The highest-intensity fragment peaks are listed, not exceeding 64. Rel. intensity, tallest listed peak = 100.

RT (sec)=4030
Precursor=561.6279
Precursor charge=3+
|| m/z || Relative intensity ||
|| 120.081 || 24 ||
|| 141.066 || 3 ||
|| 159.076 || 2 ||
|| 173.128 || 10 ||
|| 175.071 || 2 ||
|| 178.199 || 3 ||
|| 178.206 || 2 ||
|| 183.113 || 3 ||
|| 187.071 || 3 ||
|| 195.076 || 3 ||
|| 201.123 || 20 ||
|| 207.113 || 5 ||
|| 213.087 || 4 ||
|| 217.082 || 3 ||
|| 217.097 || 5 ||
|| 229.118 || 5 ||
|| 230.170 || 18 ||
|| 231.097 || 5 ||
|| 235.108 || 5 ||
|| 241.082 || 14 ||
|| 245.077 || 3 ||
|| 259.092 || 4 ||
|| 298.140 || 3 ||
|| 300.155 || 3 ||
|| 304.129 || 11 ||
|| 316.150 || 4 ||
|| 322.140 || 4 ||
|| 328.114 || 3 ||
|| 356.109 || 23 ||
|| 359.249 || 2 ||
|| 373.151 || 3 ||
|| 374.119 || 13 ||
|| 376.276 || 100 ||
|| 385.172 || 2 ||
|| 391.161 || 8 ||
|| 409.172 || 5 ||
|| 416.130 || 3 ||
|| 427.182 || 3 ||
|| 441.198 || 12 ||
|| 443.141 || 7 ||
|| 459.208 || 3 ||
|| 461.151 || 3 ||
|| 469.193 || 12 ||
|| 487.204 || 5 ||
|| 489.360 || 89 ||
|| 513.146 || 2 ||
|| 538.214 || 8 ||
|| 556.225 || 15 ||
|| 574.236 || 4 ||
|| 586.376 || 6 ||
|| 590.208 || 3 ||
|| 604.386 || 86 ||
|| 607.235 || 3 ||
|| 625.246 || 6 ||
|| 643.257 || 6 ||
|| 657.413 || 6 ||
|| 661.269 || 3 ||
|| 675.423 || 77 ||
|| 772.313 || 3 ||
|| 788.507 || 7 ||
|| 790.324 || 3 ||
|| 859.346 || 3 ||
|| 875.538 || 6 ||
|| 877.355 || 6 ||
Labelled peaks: 120.081 [imm F], 159.076 [int. AD-CO], 173.128 [int. LS-CO], 175.071 [int. SS], 183.113 [int. LS-H2O], 187.071 [int. AD], 201.123 [int. LS], 207.113 [int. SF-CO], 217.082 [int. ED-CO], 217.097 [int. SF-H2O], 229.118 [int. DL], 230.170 [tag ion], 231.097 [a2], 235.108 [int. SF], 241.082 [b2-H2O], 245.077 [int. ED], 259.092 [b2], 298.140 [int. DLS-H2O], 300.155 [int. IAD], 304.129 [int. SSF-H2O], 316.150 [int. DLS], 322.140 [int. SSF], 356.109 [b3-H2O], 359.249 [y1-NH3], 374.119 [b3], 376.276 [y1], 409.172 [int. SSFS], 459.208 [a4], 469.193 [b4-H2O], 487.204 [b4], 489.360 [y2], 556.225 [b5-H2O], 574.236 [b5], 586.376 [y3-H2O], 604.386 [y3], 643.257 [b6-H2O], 657.413 [y4-H2O], 661.269 [b6], 675.423 [y4], 788.507 [y5], 790.324 [b7-H2O], 875.538 [y6], 877.355 [b8-H2O]
Candidate: EEDLSSFSIADLK(tmt) (confidence 99%)
PTMs: a TMT 6/10/11-plex tag on K13; Molecular formula: C71[13C]4H120N15[15N]O27; Monoisotopic mass: 1681.8613 Da; Neutral mass: 1681.862 Da; Order not shown by the fragments: none

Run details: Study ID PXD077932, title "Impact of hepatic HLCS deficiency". Sampled organism(s): Mus musculus. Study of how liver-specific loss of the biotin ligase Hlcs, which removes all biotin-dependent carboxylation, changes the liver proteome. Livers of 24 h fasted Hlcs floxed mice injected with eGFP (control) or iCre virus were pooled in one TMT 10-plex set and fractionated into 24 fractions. Sample conditions: run type: fraction series; material: liver; genotype: Hlcs floxed; time: 24 h fasted; tmt mix: eGFP-injected control and iCre-injected Hlcs liver knockout; fraction: 18. The digesting enzyme was trypsin. Acquired on Orbitrap Fusion Lumos with HCD.